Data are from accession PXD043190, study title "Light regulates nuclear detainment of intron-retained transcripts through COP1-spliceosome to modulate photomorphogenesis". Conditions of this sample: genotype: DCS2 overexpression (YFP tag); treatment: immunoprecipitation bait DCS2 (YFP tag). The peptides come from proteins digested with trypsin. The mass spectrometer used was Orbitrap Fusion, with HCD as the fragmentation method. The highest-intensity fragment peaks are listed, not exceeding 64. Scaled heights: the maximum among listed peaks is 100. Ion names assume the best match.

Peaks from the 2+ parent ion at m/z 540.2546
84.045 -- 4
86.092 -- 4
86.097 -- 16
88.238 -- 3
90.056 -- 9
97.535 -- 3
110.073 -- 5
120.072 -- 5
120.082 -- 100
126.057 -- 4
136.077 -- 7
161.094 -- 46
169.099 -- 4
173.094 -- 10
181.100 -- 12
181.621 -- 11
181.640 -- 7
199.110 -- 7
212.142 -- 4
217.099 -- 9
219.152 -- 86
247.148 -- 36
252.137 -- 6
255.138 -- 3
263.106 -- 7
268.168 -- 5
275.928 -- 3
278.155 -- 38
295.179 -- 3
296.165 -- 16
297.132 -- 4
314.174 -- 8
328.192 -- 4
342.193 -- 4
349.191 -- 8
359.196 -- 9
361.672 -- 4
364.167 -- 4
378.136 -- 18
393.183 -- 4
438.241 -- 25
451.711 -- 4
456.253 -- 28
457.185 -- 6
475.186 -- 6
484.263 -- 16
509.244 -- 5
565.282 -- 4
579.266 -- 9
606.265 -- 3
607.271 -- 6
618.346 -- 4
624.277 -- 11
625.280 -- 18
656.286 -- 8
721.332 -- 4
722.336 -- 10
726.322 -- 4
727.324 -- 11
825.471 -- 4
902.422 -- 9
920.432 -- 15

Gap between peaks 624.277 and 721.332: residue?
Difference 97.055, in line with proline (P) (residue mass 97.053).

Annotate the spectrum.
Imm-F: 120.08
a2+: 219.15
y2+: 161.09
int PPT-H2O: 278.16
b2+: 247.15
y5+: 456.25
y5-H2O+: 438.24
int FDD: 378.14
int PPT: 296.17
int PT-H2O: 181.10
b5+: 624.28
int TA: 173.09
y1+: 90.06
y4+: 359.20
int FD: 263.11
int PT: 199.11
int FDDP: 475.19
b4+: 509.24
b6+: 721.33
b5-H2O+: 606.27

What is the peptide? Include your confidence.
FVFDDPPTAA
Confidence in the match: high, 99%